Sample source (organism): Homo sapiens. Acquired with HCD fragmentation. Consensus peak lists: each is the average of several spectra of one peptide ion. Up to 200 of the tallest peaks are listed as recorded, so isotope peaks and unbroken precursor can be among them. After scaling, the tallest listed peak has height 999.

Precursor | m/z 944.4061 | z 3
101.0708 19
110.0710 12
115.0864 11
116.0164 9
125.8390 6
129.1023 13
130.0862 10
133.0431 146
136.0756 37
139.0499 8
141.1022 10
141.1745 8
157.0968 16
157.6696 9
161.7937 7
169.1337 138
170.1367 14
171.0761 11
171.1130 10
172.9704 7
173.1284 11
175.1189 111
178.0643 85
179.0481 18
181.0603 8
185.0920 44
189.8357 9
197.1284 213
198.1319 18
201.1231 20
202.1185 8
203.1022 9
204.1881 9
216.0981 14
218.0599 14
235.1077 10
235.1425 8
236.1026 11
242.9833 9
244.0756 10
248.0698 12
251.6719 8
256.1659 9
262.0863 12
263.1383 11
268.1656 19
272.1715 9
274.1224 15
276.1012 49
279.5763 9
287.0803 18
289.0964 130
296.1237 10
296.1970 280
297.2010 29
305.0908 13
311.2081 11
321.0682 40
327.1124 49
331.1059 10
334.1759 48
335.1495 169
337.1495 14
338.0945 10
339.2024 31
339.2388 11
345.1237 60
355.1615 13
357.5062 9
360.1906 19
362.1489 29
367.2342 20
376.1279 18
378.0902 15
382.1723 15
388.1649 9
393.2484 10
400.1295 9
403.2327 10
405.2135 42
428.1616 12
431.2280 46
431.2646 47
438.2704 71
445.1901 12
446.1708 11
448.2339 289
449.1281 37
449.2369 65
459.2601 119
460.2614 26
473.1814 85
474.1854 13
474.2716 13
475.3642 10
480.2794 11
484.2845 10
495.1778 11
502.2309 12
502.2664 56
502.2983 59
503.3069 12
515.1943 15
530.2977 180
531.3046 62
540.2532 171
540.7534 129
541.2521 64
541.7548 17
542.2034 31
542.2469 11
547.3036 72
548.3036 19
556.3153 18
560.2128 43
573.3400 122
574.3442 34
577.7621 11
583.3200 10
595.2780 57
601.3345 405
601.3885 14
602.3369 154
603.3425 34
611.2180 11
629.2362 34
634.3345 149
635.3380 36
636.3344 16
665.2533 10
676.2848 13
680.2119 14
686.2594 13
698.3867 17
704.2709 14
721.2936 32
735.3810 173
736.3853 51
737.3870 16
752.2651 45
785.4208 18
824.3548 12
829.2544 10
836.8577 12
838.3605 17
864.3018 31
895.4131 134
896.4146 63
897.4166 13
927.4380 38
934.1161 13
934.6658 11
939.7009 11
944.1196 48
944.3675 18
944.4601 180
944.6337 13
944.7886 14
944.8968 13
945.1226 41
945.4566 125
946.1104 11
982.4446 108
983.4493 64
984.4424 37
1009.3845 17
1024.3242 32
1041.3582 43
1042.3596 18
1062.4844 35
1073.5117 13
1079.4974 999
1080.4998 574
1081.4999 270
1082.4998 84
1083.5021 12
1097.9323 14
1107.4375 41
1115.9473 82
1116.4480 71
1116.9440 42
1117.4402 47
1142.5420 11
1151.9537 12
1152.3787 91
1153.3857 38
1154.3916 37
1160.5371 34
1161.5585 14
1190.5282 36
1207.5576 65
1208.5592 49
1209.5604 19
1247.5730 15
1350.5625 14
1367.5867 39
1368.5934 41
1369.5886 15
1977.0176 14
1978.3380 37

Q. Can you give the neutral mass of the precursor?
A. The neutral mass is 2830.196 Da, from (m/z − 1.00728) × 3.

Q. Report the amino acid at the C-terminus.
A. Arginine [R].

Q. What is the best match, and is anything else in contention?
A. PVVYAAPSC[+57.0215]QSSGC[+57.0215]C[+57.0215]QPSC[+57.0215]TSVLC[+57.0215]R (99%)

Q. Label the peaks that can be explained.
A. 175.1189 y1, 335.1495 y2, 448.2339 y3, 547.3036 y4, 634.3345 y5, 735.3810 y6, 895.4131 y7, 982.4446 y8, 1079.4974 y9, 540.2532 y9²⁺, 1207.5576 y10, 1367.5867 y11, 1115.9473 y19²⁺, 197.1284 b2, 296.1970 b3, 459.2601 b4, 530.2977 b5, 601.3345 b6, 698.3867 b7, 785.4208 b8, 1073.5117 b10, 1160.5371 b11, 1247.5730 b12, 1190.5282 y10-NH3, 595.2780 y10-H2O²⁺, 1350.5625 y11-NH3, 1107.4375 y19-NH3²⁺, 583.3200 b6-H2O, 927.4380 b9-H2O, 169.1337 a2, 431.2646 a4, 502.2983 a5, 573.3400 a6, 157.0968 int PS-CO, 185.0920 int PS, 216.0981 int QS, 218.0599 int GC[+57.0215], 235.1077 int YA, 235.1425 int VY-CO, 244.0756 int C[+57.0215]T-H2O, 248.0698 int SC[+57.0215], 262.0863 int C[+57.0215]T, 263.1383 int VY, 274.1224 int LC[+57.0215], 287.0803 int SGC[+57.0215]-H2O, 289.0964 int C[+57.0215]Q, 305.0908 int SGC[+57.0215], 321.0682 int C[+57.0215]C[+57.0215], 327.1124 int PSC[+57.0215]-H2O, 334.1759 int VYA, 345.1237 int PSC[+57.0215], 376.1279 int SC[+57.0215]Q, 378.0902 int GC[+57.0215]C[+57.0215], 405.2135 int VYAA, 446.1708 int PSC[+57.0215]T, 449.1281 int C[+57.0215]C[+57.0215]Q, 473.1814 int PSC[+57.0215]Q, 560.2128 int PSC[+57.0215]QS, 101.0708 Q immonium, 133.0431 C(cam) immonium, 136.0756 Y immonium, 170.1367 a2 iso1, 198.1319 b2 iso1, 297.2010 b3 iso1, 449.2369 y3 iso1, 460.2614 b4 iso1, 474.1854 int PSC[+57.0215]Q iso1, 503.3069 a5 iso1, 531.3046 b5 iso1, 540.7534 y9²⁺ iso1, 541.2521 y9²⁺ iso2, 541.7548 y9²⁺ iso3, 548.3036 y4 iso1, 574.3442 a6 iso1, 602.3369 b6 iso1, 603.3425 b6 iso2, 635.3380 y5 iso1, 636.3344 y5 iso2, 736.3853 y6 iso1, 737.3870 y6 iso2, 896.4146 y7 iso1, 897.4166 y7 iso2, 983.4493 y8 iso1, 984.4424 y8 iso2, 1080.4998 y9 iso1, 1081.4999 y9 iso2, 1082.4998 y9 iso3, 1116.4480 y19²⁺ iso1, 1116.9440 y19²⁺ iso2, 1117.4402 y19²⁺ iso3, 1161.5585 b11 iso1, 1208.5592 y10 iso1, 1209.5604 y10 iso2, 1368.5934 y11 iso1, 1369.5886 y11 iso2

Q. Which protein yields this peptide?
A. Keratin-associated protein 12-1 (KRTAP12-1, P59990), residues 62 to 86 (other genes whose proteins hold it: 1).

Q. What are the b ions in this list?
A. b2, b3, b4, b5, b6, b7, b8, b10, b11 and b12.